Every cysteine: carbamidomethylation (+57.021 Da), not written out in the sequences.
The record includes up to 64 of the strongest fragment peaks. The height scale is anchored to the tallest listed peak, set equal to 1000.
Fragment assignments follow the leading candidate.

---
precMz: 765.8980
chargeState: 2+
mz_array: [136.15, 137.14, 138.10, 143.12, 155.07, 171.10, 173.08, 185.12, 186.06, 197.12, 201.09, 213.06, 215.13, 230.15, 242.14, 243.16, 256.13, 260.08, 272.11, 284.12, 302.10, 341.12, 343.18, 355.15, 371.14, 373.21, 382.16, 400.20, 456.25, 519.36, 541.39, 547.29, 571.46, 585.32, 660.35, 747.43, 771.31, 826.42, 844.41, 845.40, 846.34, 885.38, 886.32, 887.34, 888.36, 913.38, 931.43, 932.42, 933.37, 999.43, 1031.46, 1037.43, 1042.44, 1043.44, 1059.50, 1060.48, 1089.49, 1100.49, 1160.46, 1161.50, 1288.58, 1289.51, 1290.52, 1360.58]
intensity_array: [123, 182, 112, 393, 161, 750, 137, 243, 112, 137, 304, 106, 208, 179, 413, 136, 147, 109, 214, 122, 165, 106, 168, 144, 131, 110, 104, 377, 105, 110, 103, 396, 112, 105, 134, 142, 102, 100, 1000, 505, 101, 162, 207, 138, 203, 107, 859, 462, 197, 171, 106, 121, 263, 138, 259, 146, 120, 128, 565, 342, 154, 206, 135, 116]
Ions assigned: y(1) = 155.07, y(2) = 256.13, y(3) = 343.18, y(4) = 400.20, y(5) = 547.29, y(6) = 660.35, y(7) = 747.43, y(8) = 844.41, y(9) = 931.43, y(10) = 1059.50, y(11) = 1160.46, y(12) = 1289.51, y(13) = 1360.58, b(2) = 171.10, b(3) = 242.14, b(4) = 371.14, y(1)-H2O = 137.14, y(4)-H2O = 382.16, y(8)-H2O = 826.42, a(2) = 143.12, y(8) iso1 = 845.40, y(9) iso1 = 932.42, y(10) iso1 = 1060.48, y(11) iso1 = 1161.50, y(12) iso1 = 1290.52
First choice: VAAETQSPSLFGSTK[Label:13C(6)15N(2)]
Assignment confidence: 99%
Share of listed intensity explained: 59%
Bond coverage: 13 of 14
Source protein: Nuclear pore complex protein Nup50 (NUP50, Q9UKX7)
Location: 215-229
Protein's organism: Homo sapiens
Observed mass: 1529.781 Da
Residues whose order the peaks leave open: V1-A2

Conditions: Sample: Homo sapiens. Human Hsp90β phosphorylation at two linker serines was measured in cultured cell lines by targeted mass spectrometry, and compared across stresses, drugs and cellular compartments. Wild type and a non-phosphorylatable double alanine mutant were also compared for interacting proteins. Acquired on Orbitrap Fusion. Expect fragment mass errors of up to 0.5 m/z.